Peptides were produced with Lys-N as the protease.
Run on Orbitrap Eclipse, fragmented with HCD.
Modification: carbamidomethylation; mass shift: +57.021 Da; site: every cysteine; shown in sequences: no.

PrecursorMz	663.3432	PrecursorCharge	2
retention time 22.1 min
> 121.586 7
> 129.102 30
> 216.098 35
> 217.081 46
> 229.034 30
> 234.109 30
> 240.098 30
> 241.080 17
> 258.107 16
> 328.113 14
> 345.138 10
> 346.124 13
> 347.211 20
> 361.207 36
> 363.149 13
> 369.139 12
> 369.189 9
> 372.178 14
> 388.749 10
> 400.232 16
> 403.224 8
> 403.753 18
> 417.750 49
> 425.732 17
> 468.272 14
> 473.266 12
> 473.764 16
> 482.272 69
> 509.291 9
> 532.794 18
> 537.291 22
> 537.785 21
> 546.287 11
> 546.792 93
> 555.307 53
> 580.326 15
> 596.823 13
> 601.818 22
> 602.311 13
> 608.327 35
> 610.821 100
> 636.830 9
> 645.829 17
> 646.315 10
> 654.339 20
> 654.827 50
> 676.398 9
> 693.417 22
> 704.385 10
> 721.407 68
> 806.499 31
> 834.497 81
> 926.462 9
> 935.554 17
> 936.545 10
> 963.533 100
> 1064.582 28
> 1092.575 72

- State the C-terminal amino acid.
  Serine (S)

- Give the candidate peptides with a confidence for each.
  KRDHALLEEQS
ID confidence: 99%

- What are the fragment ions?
  y2-18 (216.10), y2-17 (217.08), y2 (234.11), internal-EQ-18 (240.10), internal-EQ (258.11), y3-18 (345.14), y3-17 (346.12), b6^2 (361.21), y3 (363.15), internal-LEE (372.18), b3 (400.23), b7^2 (417.75), b8-18^2 (473.27), b8-17^2 (473.76), b8^2 (482.27), a4 (509.29), b4 (537.29), b9-18^2 (537.79), b9^2 (546.79), a5 (580.33), b10-18^2 (601.82), b10-17^2 (602.31), b5 (608.33), b10^2 (610.82), prec-18^2 (654.34), prec-17^2 (654.83), a6 (693.42), b6-17 (704.39), b6 (721.41), a7 (806.50), b7 (834.50), y8 (926.46), b8 (963.53), a9 (1064.58), b9 (1092.58)

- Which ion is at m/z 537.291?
  m/z 537.291 is identified as b4, representing the first 4 residues (KRDH), charge 1+.